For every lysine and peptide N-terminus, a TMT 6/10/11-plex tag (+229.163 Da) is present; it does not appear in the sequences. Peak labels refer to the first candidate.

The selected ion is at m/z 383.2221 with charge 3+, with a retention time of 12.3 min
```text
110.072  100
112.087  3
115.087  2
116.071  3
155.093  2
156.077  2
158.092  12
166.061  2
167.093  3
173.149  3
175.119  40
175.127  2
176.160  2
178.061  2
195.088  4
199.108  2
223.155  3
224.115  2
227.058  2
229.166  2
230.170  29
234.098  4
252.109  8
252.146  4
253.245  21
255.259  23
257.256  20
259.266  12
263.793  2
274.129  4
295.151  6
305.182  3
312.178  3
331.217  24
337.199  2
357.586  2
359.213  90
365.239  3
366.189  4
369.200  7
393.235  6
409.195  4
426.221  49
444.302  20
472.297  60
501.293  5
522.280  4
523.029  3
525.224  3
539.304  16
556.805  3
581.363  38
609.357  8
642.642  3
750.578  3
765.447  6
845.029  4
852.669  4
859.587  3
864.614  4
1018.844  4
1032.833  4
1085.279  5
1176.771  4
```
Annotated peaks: 175.119 = y1+ | 312.178 = y2+ | 369.200 = y3+ | 426.221 = y4+ | 539.304 = y5+ | 359.213 = b1+ | 472.297 = b2+ | 609.357 = b3+ | 305.182 = b3++ | 158.092 = y1-NH3+ | 295.151 = y2-NH3+ | 409.195 = y4-NH3+ | 522.280 = y5-NH3+ | 331.217 = a1+ | 444.302 = a2+ | 581.363 = a3+ | 167.093 = internal GH-CO | 195.088 = internal GH | 252.109 = internal GGH | 110.072 = imm(H) | 112.087 = imm(R-NH3) | 230.170 = tag ion
Likeliest peptide: EIHIGGHR (0.99)
PTMs: only the fixed ones; Precursor error: -1.4 ppm; Intensity explained: 73%; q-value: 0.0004; Order taken from the database: none

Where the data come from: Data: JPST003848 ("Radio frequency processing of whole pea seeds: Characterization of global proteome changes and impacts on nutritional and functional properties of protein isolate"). Sample origin: Lathyrus oleraceus subsp. oleraceus. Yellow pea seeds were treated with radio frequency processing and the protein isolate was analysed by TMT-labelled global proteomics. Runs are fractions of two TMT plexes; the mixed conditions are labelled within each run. Recorded for this sample: material: seed protein isolate. Digestion of the proteins employed trypsin. The peptides were measured on Q Exactive.